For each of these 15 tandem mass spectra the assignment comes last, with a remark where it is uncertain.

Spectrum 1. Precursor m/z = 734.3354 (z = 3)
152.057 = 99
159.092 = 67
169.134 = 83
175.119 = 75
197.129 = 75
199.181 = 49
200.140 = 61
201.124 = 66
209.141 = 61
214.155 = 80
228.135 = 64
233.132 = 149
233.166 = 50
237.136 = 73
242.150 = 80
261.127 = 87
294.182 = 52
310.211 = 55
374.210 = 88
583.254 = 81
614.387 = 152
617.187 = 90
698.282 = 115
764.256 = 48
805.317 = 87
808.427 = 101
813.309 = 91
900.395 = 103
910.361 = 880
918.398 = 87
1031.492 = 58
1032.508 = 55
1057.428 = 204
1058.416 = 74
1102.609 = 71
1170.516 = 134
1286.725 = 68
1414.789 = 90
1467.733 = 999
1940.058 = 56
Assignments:
y2	294.182
y4	583.254
y5	698.282
y6	813.309
y7	910.361
y8	1057.428
y9	1170.516
b8	805.317
b9	918.398
b10	1031.492
b9-H2O	900.395
internal PDDC(cam)E	617.187
internal PDDC(cam)EF	764.256
Best hit: TSGTVEDDLIIFPDDC(cam)EFK
Confidence: 0.99

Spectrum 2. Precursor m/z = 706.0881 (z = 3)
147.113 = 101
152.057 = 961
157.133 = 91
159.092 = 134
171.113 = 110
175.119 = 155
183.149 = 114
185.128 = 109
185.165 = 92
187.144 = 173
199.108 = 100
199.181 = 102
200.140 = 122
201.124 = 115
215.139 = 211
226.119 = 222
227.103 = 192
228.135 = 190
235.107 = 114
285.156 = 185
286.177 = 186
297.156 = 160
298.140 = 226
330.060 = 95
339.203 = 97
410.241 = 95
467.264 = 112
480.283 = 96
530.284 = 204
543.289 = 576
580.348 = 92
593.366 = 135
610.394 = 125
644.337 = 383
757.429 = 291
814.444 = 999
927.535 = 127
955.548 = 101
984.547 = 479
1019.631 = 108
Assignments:
y1	175.119
y5	543.289
y6	644.337
y7	757.429
y8	814.444
y9	927.535
y10	984.547
b2	171.113
b3	285.156
b6	610.394
b11	1019.631
b5-NH3	480.283
b6-NH3	593.366
internal AL-CO	157.133
internal AL	185.128
internal LT-CO	187.144
internal TP	199.108
internal NL-CO	200.140
internal LT	215.139
internal PGA	226.119
internal PE	227.103
internal NL	228.135
internal PGAA	297.156
internal PEA	298.140
internal LPGA	339.203
internal PGAAL	410.241
internal PGAALG	467.264
Best hit: IGNLVLLPGAALGIGLTPEAAR
Confidence: 0.99

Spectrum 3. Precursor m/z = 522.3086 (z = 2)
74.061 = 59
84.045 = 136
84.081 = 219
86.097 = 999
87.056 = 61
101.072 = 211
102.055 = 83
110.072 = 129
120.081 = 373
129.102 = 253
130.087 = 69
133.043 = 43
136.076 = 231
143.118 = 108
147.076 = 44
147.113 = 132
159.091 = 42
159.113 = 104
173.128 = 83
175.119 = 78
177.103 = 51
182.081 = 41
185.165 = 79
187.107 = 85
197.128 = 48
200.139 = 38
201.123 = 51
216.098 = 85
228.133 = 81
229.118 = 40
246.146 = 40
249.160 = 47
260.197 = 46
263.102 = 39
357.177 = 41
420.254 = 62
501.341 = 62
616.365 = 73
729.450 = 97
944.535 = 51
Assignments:
y1	147.113
y2	260.197
y4	501.341
y5	616.365
y6	729.450
y8	944.535
b2	187.107
y1-H2O	129.102
y1-NH3	130.087
y7-H2O^2+	420.254
a2	159.113
internal QLD	357.177
imm Q-NH3	84.045
imm K-NH3	84.081
imm L/I	86.097
imm Q	101.072
Best hit: VSQLDIQIK
Confidence: 0.99

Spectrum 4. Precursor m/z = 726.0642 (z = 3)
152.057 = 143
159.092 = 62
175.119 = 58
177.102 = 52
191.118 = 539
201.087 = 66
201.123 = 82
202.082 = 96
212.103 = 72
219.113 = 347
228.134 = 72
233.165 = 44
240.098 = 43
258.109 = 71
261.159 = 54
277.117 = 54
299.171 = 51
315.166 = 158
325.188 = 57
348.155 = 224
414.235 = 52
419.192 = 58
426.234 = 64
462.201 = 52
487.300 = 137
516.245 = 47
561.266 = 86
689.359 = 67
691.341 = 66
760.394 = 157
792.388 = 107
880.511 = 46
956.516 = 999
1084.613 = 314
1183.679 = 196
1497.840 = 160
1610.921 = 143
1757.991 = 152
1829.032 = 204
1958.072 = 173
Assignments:
y1	175.119
y4	487.300
y6	689.359
y7	760.394
y9	956.516
y10	1084.613
y11	1183.679
y14	1497.840
y15	1610.921
y16	1757.991
y17	1829.032
y18	1958.072
b2	219.113
b3	348.155
b4	419.192
a2	191.118
internal EA	201.087
internal LS	201.123
internal SN	202.082
internal NI	228.134
internal FL-CO	233.165
internal FL	261.159
internal FE	277.117
internal LSN	315.166
internal SNIV	414.235
Best hit: AFEAFLSNIVKPVASDIQAR
Confidence: 0.99

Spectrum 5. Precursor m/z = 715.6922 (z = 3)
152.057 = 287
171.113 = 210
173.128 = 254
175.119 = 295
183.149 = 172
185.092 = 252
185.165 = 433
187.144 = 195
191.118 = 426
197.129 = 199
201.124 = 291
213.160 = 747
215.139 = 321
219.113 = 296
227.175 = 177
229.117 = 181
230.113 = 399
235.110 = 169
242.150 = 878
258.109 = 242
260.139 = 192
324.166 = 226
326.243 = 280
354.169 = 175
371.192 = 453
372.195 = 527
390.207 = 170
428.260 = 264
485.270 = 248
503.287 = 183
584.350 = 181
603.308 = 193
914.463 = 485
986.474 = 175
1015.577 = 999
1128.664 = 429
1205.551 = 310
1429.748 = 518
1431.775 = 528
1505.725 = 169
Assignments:
y1	175.119
y11	1205.551
y18^2+	914.463
b2	219.113
a2	191.118
Best hit: AFVGGGPQLLHADTIYSGADR
Confidence: 0.60

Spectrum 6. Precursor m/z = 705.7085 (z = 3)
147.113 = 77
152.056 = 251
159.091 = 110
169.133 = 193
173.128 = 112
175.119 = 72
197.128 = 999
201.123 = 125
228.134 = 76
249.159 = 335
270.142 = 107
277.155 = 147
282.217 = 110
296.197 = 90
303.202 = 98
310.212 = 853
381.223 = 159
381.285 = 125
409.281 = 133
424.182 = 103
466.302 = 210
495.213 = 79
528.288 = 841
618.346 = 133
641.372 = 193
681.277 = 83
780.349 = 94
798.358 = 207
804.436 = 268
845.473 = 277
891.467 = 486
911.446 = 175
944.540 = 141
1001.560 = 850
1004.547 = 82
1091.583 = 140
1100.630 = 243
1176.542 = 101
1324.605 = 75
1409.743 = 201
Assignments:
y1	175.119
y5	528.288
y6	641.372
y7	804.436
y8	891.467
y9	1004.547
y10	1091.583
b9	798.358
b10	911.446
b5-H2O	424.182
b8-H2O	681.277
b9-H2O	780.349
Best hit: EPSAGAGEVLLSISYLPAANR
Confidence: 0.90

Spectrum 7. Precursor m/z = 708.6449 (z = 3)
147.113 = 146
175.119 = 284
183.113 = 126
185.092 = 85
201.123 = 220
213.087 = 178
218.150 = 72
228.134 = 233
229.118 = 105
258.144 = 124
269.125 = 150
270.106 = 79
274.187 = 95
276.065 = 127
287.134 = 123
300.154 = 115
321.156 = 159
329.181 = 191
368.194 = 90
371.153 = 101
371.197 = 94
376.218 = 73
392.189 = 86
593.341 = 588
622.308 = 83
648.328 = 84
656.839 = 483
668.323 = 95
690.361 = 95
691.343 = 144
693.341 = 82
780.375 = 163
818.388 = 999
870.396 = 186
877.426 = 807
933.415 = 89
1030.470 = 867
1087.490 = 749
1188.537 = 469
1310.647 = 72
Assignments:
y1	147.113
y2	218.150
y6	622.308
y7	693.341
y8	780.375
y9	877.426
b2	201.123
b2-H2O	183.113
Best hit: VTDEENASSGADAPSASDTTAK
Confidence: 0.90

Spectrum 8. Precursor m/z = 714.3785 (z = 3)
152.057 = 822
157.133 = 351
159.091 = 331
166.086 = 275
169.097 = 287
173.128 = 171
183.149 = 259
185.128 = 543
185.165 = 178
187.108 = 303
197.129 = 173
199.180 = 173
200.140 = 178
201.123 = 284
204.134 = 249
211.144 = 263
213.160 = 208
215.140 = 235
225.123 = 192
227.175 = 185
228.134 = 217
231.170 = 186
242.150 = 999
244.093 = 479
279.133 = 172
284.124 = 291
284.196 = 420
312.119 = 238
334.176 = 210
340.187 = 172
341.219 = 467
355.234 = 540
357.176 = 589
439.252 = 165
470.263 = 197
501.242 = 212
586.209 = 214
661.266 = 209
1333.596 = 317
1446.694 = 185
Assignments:
y2	204.134
y12	1333.596
y13	1446.694
b2	242.150
b3	341.219
y2-NH3	187.108
b2-NH3	225.123
internal LLG	284.196
internal LQL	355.234
Best hit: IQVLQLLGQSFHLSEEDGK
Confidence: 0.90

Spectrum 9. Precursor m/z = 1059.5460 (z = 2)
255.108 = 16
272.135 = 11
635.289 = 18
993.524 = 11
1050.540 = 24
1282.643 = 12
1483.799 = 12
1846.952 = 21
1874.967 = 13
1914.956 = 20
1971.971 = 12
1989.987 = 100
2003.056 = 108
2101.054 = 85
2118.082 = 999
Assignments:
y14	1483.799
y17	1846.952
y18	2003.056
b2	272.135
b5	635.289
b11	1282.643
b17	1914.956
b18	1971.971
y18-NH3^2+	993.524
b2-NH3	255.108
precursor-H2O^2+	1050.540
precursor	2118.082
Best hit: DRPHEGTRPVHAVFVSEGK
Confidence: 0.90

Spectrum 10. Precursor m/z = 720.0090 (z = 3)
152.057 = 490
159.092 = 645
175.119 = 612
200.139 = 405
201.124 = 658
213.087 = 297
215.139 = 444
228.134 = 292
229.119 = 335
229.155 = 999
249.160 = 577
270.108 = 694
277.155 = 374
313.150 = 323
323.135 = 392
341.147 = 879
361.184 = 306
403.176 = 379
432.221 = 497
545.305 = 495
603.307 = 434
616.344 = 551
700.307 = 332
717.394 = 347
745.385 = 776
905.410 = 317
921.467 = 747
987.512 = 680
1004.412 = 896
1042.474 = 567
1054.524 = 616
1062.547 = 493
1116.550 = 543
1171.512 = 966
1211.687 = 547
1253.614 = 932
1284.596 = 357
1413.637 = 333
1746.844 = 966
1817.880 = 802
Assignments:
y1	175.119
y3	361.184
y4	432.221
y5	545.305
y6	616.344
y7	745.385
y9	987.512
y10	1116.550
y11	1253.614
y15	1746.844
y16	1817.880
b3	270.108
b4	341.147
b9	905.410
b10	1042.474
b11	1171.512
b12	1284.596
b13	1413.637
b4-H2O	323.135
a4	313.150
Best hit: (pyro)-QASAAENHIHELEEALAGER
Confidence: 0.99

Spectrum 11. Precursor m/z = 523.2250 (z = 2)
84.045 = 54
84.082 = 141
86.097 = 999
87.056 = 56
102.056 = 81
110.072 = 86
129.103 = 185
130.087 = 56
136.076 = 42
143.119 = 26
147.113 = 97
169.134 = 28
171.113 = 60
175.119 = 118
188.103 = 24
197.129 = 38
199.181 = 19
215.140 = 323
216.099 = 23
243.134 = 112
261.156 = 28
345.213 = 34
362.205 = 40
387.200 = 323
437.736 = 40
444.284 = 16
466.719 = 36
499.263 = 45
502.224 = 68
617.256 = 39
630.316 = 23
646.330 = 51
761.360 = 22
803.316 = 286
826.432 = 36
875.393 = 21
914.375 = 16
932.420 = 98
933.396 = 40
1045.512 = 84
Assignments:
y1	175.119
y3	387.200
y4	502.224
y5	617.256
y7	803.316
b2	243.134
a2	215.140
imm E-H2O	84.045
imm L/I	86.097
imm E	102.056
Best hit: LEGEDDPDR
Confidence: 0.99

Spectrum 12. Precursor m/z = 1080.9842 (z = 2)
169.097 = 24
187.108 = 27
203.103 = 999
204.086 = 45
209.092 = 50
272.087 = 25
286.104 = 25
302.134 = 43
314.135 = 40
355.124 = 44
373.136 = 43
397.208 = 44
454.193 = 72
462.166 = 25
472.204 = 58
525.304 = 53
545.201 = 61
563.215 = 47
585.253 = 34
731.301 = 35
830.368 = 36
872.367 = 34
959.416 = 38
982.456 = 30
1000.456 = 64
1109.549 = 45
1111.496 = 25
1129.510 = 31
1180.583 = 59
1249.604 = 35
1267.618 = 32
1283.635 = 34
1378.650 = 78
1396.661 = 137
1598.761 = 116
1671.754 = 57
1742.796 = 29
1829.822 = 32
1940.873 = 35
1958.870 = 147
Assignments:
y2	203.103
y16	1598.761
b2	187.108
b3	302.134
b4	462.166
b5	563.215
b7	731.301
b8	830.368
b9	959.416
b12	1283.635
b16	1671.754
b17	1742.796
b18	1829.822
b19	1958.870
y3-H2O	314.135
y5-H2O	472.204
b2-H2O	169.097
b5-H2O	545.201
b19-H2O	1940.873
internal DADA	373.136
internal PAVE	397.208
internal PAVEK	525.304
internal PVSDAD	585.253
Best hit: VSDC(cam)TPAVEKPVSDADASEPS
Confidence: 0.99

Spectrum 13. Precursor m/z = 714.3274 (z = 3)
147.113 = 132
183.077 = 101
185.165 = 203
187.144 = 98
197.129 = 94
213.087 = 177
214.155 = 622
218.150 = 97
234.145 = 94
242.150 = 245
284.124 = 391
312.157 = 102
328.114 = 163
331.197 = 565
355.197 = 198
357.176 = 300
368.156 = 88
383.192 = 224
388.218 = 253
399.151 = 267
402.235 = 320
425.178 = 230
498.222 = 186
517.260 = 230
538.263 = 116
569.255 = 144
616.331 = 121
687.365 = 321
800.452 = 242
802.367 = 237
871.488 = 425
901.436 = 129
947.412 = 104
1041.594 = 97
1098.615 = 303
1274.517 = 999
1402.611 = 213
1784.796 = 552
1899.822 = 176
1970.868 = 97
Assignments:
y1	147.113
y13	1402.611
b3	284.124
b4	383.192
b5	498.222
a4	355.197
Best hit: DAPVDQLGAEHC(cam)YDASAPPK
Confidence: 0.70
Competing matches: TLC(cam)IYADYKSDESYTPSK 0.05
The evidence is split between these peptides.

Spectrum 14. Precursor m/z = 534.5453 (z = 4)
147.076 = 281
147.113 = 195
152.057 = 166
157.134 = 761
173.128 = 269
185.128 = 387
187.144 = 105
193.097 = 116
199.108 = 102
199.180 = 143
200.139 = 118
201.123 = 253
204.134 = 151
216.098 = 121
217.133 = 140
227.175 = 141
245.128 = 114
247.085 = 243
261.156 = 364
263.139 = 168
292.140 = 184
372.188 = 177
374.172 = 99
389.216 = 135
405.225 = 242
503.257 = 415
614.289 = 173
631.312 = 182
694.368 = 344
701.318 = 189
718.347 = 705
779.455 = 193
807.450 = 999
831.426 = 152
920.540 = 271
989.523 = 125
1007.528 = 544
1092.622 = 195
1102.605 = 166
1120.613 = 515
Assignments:
y1	147.113
y2	204.134
y3	261.156
y4	389.216
y5	503.257
y6	631.312
y7	718.347
y8	831.426
b2	185.128
y4-NH3	372.188
y6-NH3	614.289
y7-NH3	701.318
a2	157.134
internal PGH	292.140
internal PFE	374.172
internal LPGH	405.225
Best hit: ALPGHLKPFETLLSQNQGGK
Confidence: 0.90

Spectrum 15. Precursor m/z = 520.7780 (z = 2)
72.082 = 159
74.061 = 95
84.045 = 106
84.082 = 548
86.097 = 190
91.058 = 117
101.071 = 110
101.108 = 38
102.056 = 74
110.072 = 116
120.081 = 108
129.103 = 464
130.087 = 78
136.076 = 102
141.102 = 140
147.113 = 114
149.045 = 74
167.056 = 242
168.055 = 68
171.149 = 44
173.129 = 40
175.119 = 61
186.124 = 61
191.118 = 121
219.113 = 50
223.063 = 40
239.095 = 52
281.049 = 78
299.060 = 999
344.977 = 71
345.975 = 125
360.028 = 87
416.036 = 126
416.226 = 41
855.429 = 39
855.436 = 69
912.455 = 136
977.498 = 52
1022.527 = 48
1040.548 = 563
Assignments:
y1	175.119
y4	416.226
y8	855.429
y9	912.455
b2	186.124
a1	101.108
precursor	1040.548
imm V	72.082
imm E-H2O	84.045
imm K-NH3	84.082
imm E	102.056
Best hit: KGPEVNPGSR
Confidence: 0.90

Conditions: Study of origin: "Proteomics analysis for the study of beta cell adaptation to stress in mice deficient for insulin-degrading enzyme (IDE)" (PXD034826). Sampled organism(s): Mus musculus. Islets (~100 per mouse) lysed in RIPA, ethanol-precipitated, reduced/alkylated (TCEP/CAA), trypsin digested; nanoLC on 50 cm C18 column, 180 min gradient, Q Exactive Plus, top-10 data-dependent HCD, triplicate injections. The digest was prepared with trypsin. Processing: isotope clusters collapsed and converted to charge 1; other peaks left as measured.